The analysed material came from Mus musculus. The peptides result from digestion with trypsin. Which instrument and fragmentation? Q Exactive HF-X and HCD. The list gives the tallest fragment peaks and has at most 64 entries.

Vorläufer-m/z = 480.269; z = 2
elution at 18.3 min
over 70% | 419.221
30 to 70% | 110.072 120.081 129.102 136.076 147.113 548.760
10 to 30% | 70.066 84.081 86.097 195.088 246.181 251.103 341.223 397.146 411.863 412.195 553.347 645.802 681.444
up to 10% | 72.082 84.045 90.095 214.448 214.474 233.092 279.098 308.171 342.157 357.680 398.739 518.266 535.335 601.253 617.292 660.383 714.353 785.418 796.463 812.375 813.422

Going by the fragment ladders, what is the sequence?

A neutral mass of 958.523 Da follows from the precursor at m/z 480.269 with charge 2+.

y-ion series, C-terminus onward, starting at 19.018 (water plus a proton):
y1 147.113: +128.095 = K
y2 246.181: +99.068 = V
y? 553.347: +307.166 = a gap, not read here
y? 681.444: +128.097 = K
y? 796.463: +115.019 = D
From the last y ion up to MH+: 163.07 = Y

b series (read from the N-terminus; start 1.007, a proton):
b2 279.098: +278.091 = maybe D + Y, or F + M, or M + M(+15.99); order not shown
b? 714.353: +435.255 = a gap, not read here
b? 813.422: +99.069 = V
Interval from the last b ion to the full peptide (MH+ less H2O): 128.10 = K

These singly charged ions give only part of the sequence: YDK[gap 307.166]VK.

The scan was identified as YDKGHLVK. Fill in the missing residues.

307.166: GHL, 307.164 by calculation
Total: 958.524 Da calculated, 958.523 Da from the precursor.

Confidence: secure, 99%
Fragment matches: imm Y (136.076), imm H (110.072), y1-H2O (129.102), y1 (147.113), GH internal (195.088), imm K-NH3 (84.081), y2 (246.181), y5 (553.347), imm L/I (86.097), a2 (251.103), y6 (681.444), y6²⁺ (341.223), y7 (796.463), b2 (279.098), y7²⁺ (398.739), b7 (813.422), GHL internal (308.171), b6 (714.353), imm V (72.082), b6²⁺ (357.680)